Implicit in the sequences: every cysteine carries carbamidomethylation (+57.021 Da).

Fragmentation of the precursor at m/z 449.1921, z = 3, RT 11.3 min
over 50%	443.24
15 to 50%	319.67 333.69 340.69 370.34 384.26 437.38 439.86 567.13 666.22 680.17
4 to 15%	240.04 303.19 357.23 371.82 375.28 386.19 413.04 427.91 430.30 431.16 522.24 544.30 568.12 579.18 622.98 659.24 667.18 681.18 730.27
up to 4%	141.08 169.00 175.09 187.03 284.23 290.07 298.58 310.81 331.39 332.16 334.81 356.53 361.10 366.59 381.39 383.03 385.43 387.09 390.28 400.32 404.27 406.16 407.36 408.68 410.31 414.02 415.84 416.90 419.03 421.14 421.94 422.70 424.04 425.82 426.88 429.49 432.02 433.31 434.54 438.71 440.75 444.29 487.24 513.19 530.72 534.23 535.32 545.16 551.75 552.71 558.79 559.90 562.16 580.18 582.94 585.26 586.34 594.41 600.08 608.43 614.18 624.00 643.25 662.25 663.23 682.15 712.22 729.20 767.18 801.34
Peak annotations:
175.09	y1+
303.19	y2+
579.18	y4+
680.17	y5+
340.69	y5++
567.13	b5+
666.22	b6+
333.69	b6++
767.18	b7+
384.26	b7++
439.86	b8-H2O++
443.24	precursor-H2O+++
568.12	b5+ 13C
580.18	y4+ 13C
667.18	b6+ 13C
681.18	y5+ 13C
Ranking:
1) (+26.02)-HAGCDVTEM(+15.99)QR (moderate)
Observed mass: 1344.554 Da

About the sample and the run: Sample details: run type: standard; material: synthetic tryptic peptide pool. For these measurements the instrument was Orbitrap Fusion ETD and fragmentation was done by CID. MS2 resolution: low (0.5 m/z tolerance). The sample consists of synthetic peptides.